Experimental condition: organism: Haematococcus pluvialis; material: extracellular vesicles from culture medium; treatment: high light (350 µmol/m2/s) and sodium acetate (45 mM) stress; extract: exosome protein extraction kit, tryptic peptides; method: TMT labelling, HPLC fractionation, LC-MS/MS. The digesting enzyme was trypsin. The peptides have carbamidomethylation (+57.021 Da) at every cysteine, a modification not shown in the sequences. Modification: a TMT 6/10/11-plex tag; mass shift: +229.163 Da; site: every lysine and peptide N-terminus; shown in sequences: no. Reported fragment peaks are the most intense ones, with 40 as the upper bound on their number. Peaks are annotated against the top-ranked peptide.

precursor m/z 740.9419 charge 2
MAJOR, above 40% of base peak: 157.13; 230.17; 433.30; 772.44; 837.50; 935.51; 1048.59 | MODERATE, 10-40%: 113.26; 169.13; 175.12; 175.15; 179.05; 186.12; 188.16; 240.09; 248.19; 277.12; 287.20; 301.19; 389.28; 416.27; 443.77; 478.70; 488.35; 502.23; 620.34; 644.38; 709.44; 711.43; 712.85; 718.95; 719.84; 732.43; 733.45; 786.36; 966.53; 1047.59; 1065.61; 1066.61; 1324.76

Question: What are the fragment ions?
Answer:
y(2) +GK	433.30
y(4) +YL	709.44
y(5) +Q	837.50
y(6) +E	966.53
y(7) +V	1065.61
b(2) +SV	416.27
b(4) +VE	644.38
b(5) +Q	772.44
b(6) +Y	935.51
b(7) +L	1048.59
y(7)-H2O	1047.59
precursor-NH3++	732.43
whole tag	230.17
y(7) isotope	1066.61

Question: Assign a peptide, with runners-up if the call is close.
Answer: SVVEQYLGK
Reliability: confident